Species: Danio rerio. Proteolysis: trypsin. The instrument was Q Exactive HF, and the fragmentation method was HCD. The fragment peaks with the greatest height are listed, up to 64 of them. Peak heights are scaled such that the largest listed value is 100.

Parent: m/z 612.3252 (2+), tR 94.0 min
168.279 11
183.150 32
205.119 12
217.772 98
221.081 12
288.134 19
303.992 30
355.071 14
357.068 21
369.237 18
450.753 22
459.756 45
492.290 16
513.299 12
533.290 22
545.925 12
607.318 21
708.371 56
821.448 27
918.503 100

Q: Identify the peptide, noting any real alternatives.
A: GTFPLTDFIGR (prob. 99%)

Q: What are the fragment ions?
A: {"y(4)": 492.290, "y(5)": 607.318, "y(6)": 708.371, "y(7)": 821.448, "y(8)": 918.503, "y(8)^2+": 459.756, "y(9)^2+": 533.290, "y(8)-H2O^2+": 450.753, "b(3)-H2O": 288.134}

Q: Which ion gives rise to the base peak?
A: m/z 918.503 = y(8); the last 8 residues (PLTDFIGR), charge 1+.

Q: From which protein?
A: Phytanoyl-CoA dioxygenase domain-containing protein 1 (phyhd1, Q5U3U0), residues 208 to 218.

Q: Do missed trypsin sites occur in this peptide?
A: None present.

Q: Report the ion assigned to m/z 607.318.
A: The annotation at m/z 607.318 is y(5), which stands for the last 5 residues (DFIGR), charge 1+.